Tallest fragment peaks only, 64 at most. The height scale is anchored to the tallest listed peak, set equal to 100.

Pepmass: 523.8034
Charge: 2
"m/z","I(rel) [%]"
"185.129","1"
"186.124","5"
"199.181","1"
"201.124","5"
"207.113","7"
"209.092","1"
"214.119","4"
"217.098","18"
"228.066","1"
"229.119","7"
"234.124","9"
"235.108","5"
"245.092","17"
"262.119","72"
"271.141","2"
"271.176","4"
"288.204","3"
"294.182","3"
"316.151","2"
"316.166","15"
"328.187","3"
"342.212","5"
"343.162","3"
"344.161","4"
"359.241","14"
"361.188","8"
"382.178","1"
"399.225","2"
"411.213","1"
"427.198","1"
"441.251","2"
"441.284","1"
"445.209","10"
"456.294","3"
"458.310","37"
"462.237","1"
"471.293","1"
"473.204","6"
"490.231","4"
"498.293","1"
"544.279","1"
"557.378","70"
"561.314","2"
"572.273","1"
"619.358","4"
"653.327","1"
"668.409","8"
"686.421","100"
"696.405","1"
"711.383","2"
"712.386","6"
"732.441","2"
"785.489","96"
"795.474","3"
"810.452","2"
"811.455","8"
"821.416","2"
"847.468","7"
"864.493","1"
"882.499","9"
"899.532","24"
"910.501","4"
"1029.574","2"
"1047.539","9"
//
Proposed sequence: FNVVEVALR - 0.75; or anything else - 0.25
Marked peaks: 185.13: int. AL, 186.12: int. NV-CO, 201.12: int. VE-CO, 214.12: int. NV, 229.12: int. VE, 234.12: a2+, 245.09: b2-NH3+, 262.12: b2+, 271.18: y2-NH3+, 288.20: y2+, 294.18: y5++, 328.19: int. VVE, 342.21: y3-NH3+, 344.16: b3-NH3+, 359.24: y3+, 361.19: b3+, 399.23: int. VEVA, 441.28: y4-NH3+, 458.31: y4+, 572.27: b5-NH3+, 668.41: y6-H2O+, 686.42: y6+, 785.49: y7+, 882.50: y8-NH3+, 899.53: y8+

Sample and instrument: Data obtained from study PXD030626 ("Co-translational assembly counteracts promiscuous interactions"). Derived from Saccharomyces cerevisiae. Conditions of this sample: material: affinity pull-down eluate. The proteins had been digested by trypsin. The spectra were recorded on Orbitrap Fusion Lumos. Where isotope peaks gave a fragment's charge, it was converted to its singly charged m/z.